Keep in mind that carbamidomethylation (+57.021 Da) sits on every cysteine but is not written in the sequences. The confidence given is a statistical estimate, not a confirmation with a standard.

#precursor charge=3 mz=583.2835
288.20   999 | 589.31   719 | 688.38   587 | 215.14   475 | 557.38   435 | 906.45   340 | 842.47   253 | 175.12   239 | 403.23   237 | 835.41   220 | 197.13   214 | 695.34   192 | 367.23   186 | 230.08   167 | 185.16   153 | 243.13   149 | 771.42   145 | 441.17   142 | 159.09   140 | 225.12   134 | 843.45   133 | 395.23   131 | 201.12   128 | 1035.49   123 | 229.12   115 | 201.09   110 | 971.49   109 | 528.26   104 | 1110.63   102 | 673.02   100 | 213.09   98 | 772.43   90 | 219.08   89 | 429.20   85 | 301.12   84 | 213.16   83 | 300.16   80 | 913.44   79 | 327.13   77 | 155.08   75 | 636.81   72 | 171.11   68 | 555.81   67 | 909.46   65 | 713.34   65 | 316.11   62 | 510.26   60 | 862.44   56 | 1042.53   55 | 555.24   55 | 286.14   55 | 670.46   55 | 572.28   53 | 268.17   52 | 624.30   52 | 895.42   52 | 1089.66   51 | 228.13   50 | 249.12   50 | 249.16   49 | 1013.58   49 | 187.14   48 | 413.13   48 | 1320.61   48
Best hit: ELGIDNAEAM(+15.99)VWDLR
Estimated confidence: near certain
Molecular formula: C75H118N20O26S
Monoisotopic mass: 1746.8247 Da
Cleavages seen: 11 of 14
Species: Aquifex aeolicus
Residues the ladder does not order: E1-L2, I4-D5, N6-A7
Peak labels: 288.20 is y2, 589.31 is y4, 688.38 is y5, 215.14 is a2, 906.45 is y7, 175.12 is y1, 403.23 is y3, 835.41 is y6, 695.34 is b7-H2O, 230.08 is internal-DN, 243.13 is b2, 771.42 is y6-CH4SO, 159.09 is immonium W, 225.12 is b2-H2O, 395.23 is b4-H2O, 201.12 is internal-ID-CO, 1035.49 is y8, 229.12 is internal-ID, 201.09 is internal-AE, 971.49 is y8-CH4SO, 528.26 is b5, 219.08 is internal-AM(+15.99), 301.12 is internal-DNA, 300.16 is b3, 171.11 is internal-LG, 713.34 is b7, 510.26 is b5-H2O, 1042.53 is y9-CH4SO, 286.14 is internal-GID, 572.28 is y4-NH3, 624.30 is b6-H2O, 895.42 is b9-H2O

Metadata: The sample was sourced from Aquifex aeolicus. Experimental condition: strain: VF5; material: cells; medium: SME mineral medium with H2/CO2 and thiosulfate; time: late exponential phase; extract: soluble fraction. Proteins were subjected to digestion with trypsin. Instrument: Q Exactive, HCD.